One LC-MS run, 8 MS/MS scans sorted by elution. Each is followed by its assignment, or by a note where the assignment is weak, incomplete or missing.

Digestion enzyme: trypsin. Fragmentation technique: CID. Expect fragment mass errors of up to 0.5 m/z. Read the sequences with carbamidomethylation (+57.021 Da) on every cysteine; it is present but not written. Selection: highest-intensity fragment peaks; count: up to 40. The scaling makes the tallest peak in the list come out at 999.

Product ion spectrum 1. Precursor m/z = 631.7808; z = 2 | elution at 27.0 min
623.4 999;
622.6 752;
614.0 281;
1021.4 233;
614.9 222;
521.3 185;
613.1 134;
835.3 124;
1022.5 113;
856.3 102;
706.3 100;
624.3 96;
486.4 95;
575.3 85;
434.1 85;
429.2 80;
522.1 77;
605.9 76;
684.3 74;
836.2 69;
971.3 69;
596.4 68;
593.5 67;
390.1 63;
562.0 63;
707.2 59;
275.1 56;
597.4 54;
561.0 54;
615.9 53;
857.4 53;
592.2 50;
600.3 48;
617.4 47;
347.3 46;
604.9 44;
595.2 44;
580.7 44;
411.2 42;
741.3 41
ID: QYDN(deam)GYSSSIK, probability 0.98
Labelled peaks: b2-NH3 at 275.1 | y3 at 347.3 | b3-NH3 at 390.1 | y8++ at 429.2 | y4 at 434.1 | y9++ at 486.4 | y5 at 521.3 | b4 at 522.1 | b5-H2O at 561.0 | parent-H2O++ at 622.6 | y6 at 684.3 | y7 at 741.3 | y8 at 856.3 | y8 M+1 at 857.4 | y9 at 971.3

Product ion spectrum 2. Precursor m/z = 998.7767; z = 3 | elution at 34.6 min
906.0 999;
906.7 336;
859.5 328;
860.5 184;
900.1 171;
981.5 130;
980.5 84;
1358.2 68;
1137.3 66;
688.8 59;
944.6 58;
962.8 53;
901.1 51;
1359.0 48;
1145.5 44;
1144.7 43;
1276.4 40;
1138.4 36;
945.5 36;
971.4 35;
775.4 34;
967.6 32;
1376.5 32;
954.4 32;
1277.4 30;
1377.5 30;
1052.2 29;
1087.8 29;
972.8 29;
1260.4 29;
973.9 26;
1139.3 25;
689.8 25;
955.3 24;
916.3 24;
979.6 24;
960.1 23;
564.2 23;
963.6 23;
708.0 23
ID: DYPSNENANTGLPANQGEEGEGGKPYER selected as M+1, probability 0.90
Labelled peaks: y4 at 564.2 | y14++ at 775.4 | y16++ at 859.5 | y26-H2O+++ or y26-NH3+++ at 900.1 | y26+++ at 906.0 | y18++ at 944.6 | y20++ at 1052.2 | y21++ at 1087.8 | y22++ at 1144.7 | b11-H2O at 1145.5 | b12 at 1276.4 | b12 M+1 at 1277.4 | y26++ at 1358.2

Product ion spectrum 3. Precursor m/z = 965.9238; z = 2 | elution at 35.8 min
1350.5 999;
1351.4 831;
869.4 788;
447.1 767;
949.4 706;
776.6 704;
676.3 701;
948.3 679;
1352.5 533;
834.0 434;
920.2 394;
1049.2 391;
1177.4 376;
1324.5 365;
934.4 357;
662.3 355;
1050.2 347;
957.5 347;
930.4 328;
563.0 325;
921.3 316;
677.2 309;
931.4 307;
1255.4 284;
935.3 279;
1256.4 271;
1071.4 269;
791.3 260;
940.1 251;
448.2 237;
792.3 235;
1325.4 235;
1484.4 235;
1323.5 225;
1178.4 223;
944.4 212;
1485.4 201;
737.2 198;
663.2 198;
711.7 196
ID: TYDLNFKEEN(deam)NDGSQR, probability 0.95
Labelled peaks: y4 at 447.1 | y4 M+1 at 448.2 | y6 at 676.3 | y6 M+1 at 677.2 | b6-NH3 at 737.2 | y13++ at 776.6 | y7 at 791.3 | y14++ at 834.0 | y8 at 920.2 | y9 at 1049.2 | y10 at 1177.4 | y10 M+1 at 1178.4 | b10 at 1255.4 | b10 M+1 at 1256.4 | y11 at 1324.5 | y11 M+1 at 1325.4 | b12 at 1484.4 | b12 M+1 at 1485.4

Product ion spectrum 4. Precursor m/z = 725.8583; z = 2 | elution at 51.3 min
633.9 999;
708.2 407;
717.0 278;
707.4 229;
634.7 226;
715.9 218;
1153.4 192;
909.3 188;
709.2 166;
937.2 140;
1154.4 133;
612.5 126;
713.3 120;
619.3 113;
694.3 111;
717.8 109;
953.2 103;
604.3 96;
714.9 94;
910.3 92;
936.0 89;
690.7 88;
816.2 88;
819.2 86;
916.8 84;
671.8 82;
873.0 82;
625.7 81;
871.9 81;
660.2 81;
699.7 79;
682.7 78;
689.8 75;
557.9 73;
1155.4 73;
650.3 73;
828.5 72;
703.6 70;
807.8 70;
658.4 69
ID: ALLN(deam)ETNDFVADK, probability 0.45; alternatively ALLNETN(deam)DFVADK, probability 0.05
The peaks do not settle the modification site.
Labelled peaks (best match): y11++ at 633.9 | y6 at 694.3 | parent-H2O++ at 717.0 | y8 at 909.3 | y8 M+1 at 910.3 | y10 at 1153.4 | y10 M+1 at 1154.4

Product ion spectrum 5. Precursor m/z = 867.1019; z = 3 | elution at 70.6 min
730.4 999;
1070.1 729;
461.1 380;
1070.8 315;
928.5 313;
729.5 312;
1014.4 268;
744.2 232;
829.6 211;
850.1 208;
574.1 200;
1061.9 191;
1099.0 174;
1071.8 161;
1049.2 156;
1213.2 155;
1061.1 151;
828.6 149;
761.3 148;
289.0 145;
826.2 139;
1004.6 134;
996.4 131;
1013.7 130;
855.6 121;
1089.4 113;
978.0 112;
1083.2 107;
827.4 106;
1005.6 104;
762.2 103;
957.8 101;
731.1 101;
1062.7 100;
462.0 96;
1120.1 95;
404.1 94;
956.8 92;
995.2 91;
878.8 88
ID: GRDTVSQPINVTCEVQQLLGN(deam)NR, probability 0.50; alternatively GRDTVSQPINVTCEVQQLLGNN(deam)R, probability 0.40
The peaks do not settle the modification site.
Labelled peaks (best match): y2 at 289.0 | y3 at 404.1 | y4 at 461.1 | y4 M+1 at 462.0 | y5 at 574.1 | b7 at 744.2 | y16++ at 928.5 | b17++ at 956.8 | b18-H2O++ at 1004.6 | b18++ at 1013.7 | b19-H2O++ at 1061.1 | b19++ at 1070.1 | b20-H2O++ at 1089.4 | b20++ at 1099.0 | b22++ at 1213.2

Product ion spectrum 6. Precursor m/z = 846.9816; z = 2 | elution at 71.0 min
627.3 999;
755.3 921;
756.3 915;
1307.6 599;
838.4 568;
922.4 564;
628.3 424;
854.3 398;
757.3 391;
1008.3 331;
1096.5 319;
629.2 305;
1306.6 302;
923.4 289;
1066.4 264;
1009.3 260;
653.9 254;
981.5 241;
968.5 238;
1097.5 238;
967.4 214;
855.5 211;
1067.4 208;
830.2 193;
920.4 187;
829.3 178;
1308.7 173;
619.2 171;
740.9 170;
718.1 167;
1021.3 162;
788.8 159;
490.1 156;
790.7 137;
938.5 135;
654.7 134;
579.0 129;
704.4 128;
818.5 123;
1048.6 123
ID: IN(deam)GTPIELVQPEILR, probability 0.90
Labelled peaks: y5 at 627.3 | y5 M+1 at 628.3 | y11++ at 653.9 | y12++ at 704.4 | y6 at 755.3 | y7 at 854.3 | y7 M+1 at 855.5 | b9-H2O at 920.4 | b9 at 938.5 | y8 at 967.4 | b10 at 1066.4 | b10 M+1 at 1067.4 | y9 at 1096.5 | y9 M+1 at 1097.5 | y11 at 1306.6

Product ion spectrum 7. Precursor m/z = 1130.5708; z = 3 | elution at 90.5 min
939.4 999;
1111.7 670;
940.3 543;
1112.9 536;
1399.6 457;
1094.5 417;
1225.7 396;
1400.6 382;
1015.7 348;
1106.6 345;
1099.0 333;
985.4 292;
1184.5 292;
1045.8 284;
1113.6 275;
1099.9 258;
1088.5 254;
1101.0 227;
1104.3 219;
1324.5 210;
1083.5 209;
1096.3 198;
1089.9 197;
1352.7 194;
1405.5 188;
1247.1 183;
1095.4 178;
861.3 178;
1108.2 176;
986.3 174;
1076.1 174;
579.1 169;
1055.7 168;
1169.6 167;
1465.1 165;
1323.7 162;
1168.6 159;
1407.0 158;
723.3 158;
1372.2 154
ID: WNYDPPLVGEEASGVLSEDYDIPTPLIISAK selected as M+1, probability 0.60
Labelled peaks: b4 at 579.1 | y9 at 939.4 | y9 M+1 at 940.3 | b8 at 985.4 | b8 M+1 at 986.3 | b20++ at 1111.7 | b22++ at 1225.7 | b24++ at 1324.5

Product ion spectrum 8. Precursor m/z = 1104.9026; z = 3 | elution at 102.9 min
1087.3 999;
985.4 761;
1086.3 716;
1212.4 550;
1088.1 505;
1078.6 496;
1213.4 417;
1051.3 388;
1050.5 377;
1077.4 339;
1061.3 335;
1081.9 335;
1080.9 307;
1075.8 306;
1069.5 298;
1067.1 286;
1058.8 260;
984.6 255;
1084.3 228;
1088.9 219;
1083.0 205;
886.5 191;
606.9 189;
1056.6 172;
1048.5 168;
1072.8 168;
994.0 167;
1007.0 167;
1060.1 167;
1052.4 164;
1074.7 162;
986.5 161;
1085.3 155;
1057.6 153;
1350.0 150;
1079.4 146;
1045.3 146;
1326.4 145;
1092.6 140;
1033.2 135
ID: ISWILSPMLSVVDDETTVIPGDDPALWVSR selected as M+1, probability 0.60
Labelled peaks: y11++ at 606.9 | b19++ at 1050.5 | y20++ at 1092.6 | y11 at 1212.4 | y11 M+1 at 1213.4 | y25++ at 1350.0